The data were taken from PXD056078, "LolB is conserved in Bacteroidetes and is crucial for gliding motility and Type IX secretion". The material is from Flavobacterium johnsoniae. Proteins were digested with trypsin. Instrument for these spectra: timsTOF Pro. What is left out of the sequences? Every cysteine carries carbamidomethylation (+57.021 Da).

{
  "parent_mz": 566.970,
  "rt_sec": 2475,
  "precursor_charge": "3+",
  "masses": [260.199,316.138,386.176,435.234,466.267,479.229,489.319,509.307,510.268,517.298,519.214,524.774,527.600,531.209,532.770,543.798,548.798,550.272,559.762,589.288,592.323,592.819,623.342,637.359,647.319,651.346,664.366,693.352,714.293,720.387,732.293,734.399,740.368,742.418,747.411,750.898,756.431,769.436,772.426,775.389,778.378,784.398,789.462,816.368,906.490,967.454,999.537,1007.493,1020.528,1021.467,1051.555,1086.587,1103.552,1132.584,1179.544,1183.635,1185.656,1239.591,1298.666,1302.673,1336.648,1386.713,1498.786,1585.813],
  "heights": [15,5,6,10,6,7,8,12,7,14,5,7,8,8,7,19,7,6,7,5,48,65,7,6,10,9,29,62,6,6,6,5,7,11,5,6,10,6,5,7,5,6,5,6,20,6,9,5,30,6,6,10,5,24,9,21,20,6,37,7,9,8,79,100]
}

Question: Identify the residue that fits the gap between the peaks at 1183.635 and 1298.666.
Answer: The peaks are 115.031 apart, matching aspartate (D) with residue mass 115.027.

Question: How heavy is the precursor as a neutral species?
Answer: 1697.888 Da [(m/z − 1.00728) × 3].

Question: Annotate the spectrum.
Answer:
| m/z | ion |
|---|---|
| 260.199 | y2 |
| 543.798 | y9^2+ |
| 592.323 | y10^2+ |
| 592.819 | y10^2+ isotope |
| 693.352 | y12^2+ |
| 756.431 | y6 |
| 784.398 | y14-H2O^2+ |
| 1086.587 | y9 |
| 1183.635 | y10 |
| 1298.666 | y11 |
| 1498.786 | y13 |
| 1585.813 | y14 |

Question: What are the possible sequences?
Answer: LSISDPSDKTFTFLK [99%]

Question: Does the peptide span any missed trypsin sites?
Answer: 1 (after K9).

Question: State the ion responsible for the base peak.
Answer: The ion y14 gives the peak at m/z 1585.813; it corresponds to the last 14 residues (SISDPSDKTFTFLK), charge 1+.

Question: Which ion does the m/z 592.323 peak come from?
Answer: The peak at m/z 592.323 is y10^2+: the last 10 residues (PSDKTFTFLK), charge 2+.

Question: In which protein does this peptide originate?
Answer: Lipoprotein (SAMN05444388_105123, A0A1M5NTY1), residues 83 to 97.